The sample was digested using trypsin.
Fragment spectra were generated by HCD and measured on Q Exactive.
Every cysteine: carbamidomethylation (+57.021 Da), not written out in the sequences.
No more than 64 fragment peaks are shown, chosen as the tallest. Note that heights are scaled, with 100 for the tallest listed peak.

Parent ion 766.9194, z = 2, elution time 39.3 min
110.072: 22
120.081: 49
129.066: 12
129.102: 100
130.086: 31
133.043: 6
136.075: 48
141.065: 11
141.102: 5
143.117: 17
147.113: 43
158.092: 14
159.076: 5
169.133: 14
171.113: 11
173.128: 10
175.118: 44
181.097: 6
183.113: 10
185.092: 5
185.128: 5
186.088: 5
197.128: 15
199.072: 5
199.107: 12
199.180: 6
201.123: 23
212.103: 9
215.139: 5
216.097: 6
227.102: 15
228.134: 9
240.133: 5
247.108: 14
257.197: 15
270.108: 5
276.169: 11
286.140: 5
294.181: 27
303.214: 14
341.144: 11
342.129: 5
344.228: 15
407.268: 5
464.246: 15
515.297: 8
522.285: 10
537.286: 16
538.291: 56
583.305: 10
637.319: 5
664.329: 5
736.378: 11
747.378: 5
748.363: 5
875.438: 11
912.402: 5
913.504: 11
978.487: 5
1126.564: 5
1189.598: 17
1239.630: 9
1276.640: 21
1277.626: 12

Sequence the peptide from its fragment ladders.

With a charge of 2+, the precursor at m/z 766.9194 amounts to 1531.824 Da as a neutral molecule.

Stepping through the y ions from the C-terminus, beginning from water plus a proton (19.018):
y1 147.113: +128.095 = K
y2 294.181: +147.068 = F
y3 407.268: +113.087 = L/I
y4 522.285: +115.017 = D
y5 637.319: +115.034 = D
y6 736.378: +99.059 = V
y 1189.598: +453.220 = residues left unassigned
y 1276.640: +87.042 = S
Remainder from the last y ion to MH+: 256.19 = tentatively K + K

Reading from the N-terminal end, the b series starts at a proton (1.007):
b2 257.197: +256.190 = tentatively K + K
b3 344.228: +87.031 = S
b 1126.564: +782.336 = residues left unassigned
What is left from the last b ion to MH+ less water: 388.26 = residues left unassigned

What the steps support is (256.190 Da)S(453.220 Da)VDDLFK; they leave the rest open. L = Leu or Ile.

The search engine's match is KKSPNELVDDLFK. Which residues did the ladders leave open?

256.190: KK, 256.190 by calculation
453.220: PNEL, 453.222 by calculation
The peptide's calculated mass is 1531.825 Da.

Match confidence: 0.99
Peak identities: y1 (147.11), y2 (294.18), y3 (407.27), y4 (522.29), y5 (637.32), y6 (736.38), y10 (1189.60), y11 (1276.64), b2 (257.20), b3 (344.23), b10 (1126.56), y1-18 (129.10), y1-17 (130.09), y2-18 (276.17), b5-17 (538.29), int. PNE (341.14), F immonium (120.08)